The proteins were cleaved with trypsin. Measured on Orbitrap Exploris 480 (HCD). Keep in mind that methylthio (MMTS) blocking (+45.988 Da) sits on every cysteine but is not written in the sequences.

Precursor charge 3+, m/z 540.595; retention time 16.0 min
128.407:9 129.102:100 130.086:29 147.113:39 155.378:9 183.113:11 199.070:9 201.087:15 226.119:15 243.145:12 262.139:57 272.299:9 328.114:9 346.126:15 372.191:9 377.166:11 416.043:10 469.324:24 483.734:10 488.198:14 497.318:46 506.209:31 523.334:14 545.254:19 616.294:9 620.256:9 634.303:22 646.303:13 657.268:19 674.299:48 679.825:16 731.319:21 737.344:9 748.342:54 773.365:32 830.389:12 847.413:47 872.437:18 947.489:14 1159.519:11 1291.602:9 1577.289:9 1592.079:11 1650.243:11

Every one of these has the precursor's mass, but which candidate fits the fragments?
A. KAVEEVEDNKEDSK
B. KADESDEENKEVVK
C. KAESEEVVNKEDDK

KAESEEVVNKEDDK, candidate C. Looking at matched b and y ions, we get 2 for A, 2 for B and 15 for C.

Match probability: 99%
Marked peaks: y1-H2O = 129.102 | y2 = 262.139 | y6 = 748.342 | b6 = 674.299 | y7 = 847.413 | y1 = 147.113 | b7 = 773.365 | y4 = 506.209 | y1-NH3 = 130.086 | y5 = 634.303 | y6-NH3 = 731.319 | b5 = 545.254 | b6-NH3 = 657.268 | b8 = 872.437 | b12^2 = 679.825 | int(ESE) = 346.126 | int(AE) = 201.087 | y4-H2O = 488.198 | y11^2 = 646.303 | y7-NH3 = 830.389 | int(NK) = 243.145 | y3 = 377.166 | b2-NH3 = 183.113 | y5-H2O = 616.294 | b13^2 = 737.344 | y11 = 1291.602 | int(ESE-H2O) = 328.114